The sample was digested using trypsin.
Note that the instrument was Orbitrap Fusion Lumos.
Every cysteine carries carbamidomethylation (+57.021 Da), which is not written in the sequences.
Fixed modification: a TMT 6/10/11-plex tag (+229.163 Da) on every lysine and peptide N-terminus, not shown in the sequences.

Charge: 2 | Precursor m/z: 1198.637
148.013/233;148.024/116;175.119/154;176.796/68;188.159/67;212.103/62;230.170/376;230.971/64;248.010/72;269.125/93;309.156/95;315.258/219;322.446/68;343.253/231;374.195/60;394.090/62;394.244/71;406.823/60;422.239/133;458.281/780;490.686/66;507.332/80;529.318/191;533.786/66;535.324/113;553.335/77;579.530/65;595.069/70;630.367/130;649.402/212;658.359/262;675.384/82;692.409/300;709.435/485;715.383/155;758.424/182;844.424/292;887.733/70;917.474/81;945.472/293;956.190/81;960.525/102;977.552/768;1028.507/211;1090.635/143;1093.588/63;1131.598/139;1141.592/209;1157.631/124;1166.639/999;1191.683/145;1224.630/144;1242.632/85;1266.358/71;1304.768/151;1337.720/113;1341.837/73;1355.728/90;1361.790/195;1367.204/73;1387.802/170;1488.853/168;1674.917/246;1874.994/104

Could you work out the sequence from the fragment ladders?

Neutral mass 2395.259 Da (precursor m/z 1198.637, 2+).

y series | from C-terminus | start H2O + H+ (19.018):
y1 175.119: +156.101 = R
y? 709.435: +534.316 = a gap, not read here
y? 977.552: +268.117 = a gap consistent with H + M
y? 1090.635: +113.083 = L/I
y? 1191.683: +101.048 = T
y? 1304.768: +113.085 = L/I
From the last y ion up to MH+: 1091.50 = a gap, not read here

For the b series, read from the N-terminus and start from a proton (1.007):
b1 343.253: +342.246 = L/I with the terminal +229.16
b2 458.281: +115.028 = D
b3 529.318: +71.037 = A
b4 658.359: +129.041 = E
b5 715.383: +57.024 = G
b6 844.424: +129.041 = E
b7 945.472: +101.048 = T

Across the two ladders, b 945.472 to the complement of y 1304.768: 147.03 = M(+15.99)

Result: LDAEGETM[+15.9949]LTL{268.117}{534.316}R, incomplete where a mass is shown. L is written for L/I.

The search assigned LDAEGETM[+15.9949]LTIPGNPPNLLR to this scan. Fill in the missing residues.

PGN weighs 268.117, for the gap of 268.117.
PPNLL weighs 534.317, for the gap of 534.316.
The whole peptide comes to 2395.262 Da, against 2395.259 measured.

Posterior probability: 99%
Interpreted peaks: 175.119: y1; 709.435: y6; 977.552: y9; 1090.635: y10; 1191.683: y11; 1304.768: y12; 343.253: b1; 458.281: b2; 529.318: b3; 658.359: b4; 715.383: b5; 844.424: b6; 945.472: b7; 692.409: y6-NH3; 960.525: y9-NH3; 1387.802: y13-CH4SO; 1488.853: y14-CH4SO; 1674.917: y16-CH4SO; 1874.994: y18-CH4SO; 1028.507: b8-CH4SO; 1141.592: b9-CH4SO; 1355.728: b11-CH4SO; 315.258: a1; 630.367: a4; 917.474: a7; 1166.639: parent-CH4SO++; 212.103: int(NP); 269.125: int(PGN); 309.156: int(NPP); 422.239: int(PPNL); 535.324: int(PPNLL); 230.170: whole tag